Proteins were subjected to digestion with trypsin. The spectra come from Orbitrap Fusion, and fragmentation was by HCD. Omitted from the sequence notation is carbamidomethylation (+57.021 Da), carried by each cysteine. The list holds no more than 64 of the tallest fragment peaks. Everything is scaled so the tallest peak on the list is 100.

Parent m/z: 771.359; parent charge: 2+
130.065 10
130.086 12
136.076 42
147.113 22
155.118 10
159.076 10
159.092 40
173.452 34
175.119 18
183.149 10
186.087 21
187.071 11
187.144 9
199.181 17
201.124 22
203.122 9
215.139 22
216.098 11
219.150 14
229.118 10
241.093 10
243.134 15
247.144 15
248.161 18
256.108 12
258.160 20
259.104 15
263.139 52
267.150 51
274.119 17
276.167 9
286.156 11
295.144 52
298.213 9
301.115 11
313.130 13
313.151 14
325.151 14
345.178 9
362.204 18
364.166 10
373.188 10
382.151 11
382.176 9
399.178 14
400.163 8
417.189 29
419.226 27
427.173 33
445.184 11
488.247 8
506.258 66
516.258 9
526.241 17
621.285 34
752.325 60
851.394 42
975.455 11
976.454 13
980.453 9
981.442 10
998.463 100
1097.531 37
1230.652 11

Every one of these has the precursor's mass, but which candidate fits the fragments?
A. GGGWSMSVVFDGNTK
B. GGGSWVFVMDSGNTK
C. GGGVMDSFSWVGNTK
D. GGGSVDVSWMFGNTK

Option B: GGGSWVFVMDSGNTK. Matches among the b and y ions: 6 for A, 12 for B, 4 for C and 5 for D.

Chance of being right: 0.99
Fragment matches: [(130.09, "y1-NH3"), (147.11, "y1"), (159.09, "imm(W)"), (216.10, "int(NT)"), (219.15, "int(VF-CO)"), (241.09, "b4-H2O"), (247.14, "int(VF)"), (248.16, "y2"), (256.11, "int(SW-H2O)"), (258.16, "int(WV-CO)"), (259.10, "b4"), (274.12, "int(SW)"), (286.16, "int(WV)"), (345.18, "y3-NH3"), (362.20, "y3"), (373.19, "int(SWV)"), (417.19, "a5"), (419.23, "y4"), (427.17, "b5-H2O"), (445.18, "b5"), (488.25, "y5-H2O"), (506.26, "y5"), (526.24, "b6-H2O"), (621.29, "y6"), (752.33, "y7"), (851.39, "y8"), (980.45, "y9-H2O"), (981.44, "y9-NH3"), (998.46, "y9"), (1097.53, "y10")]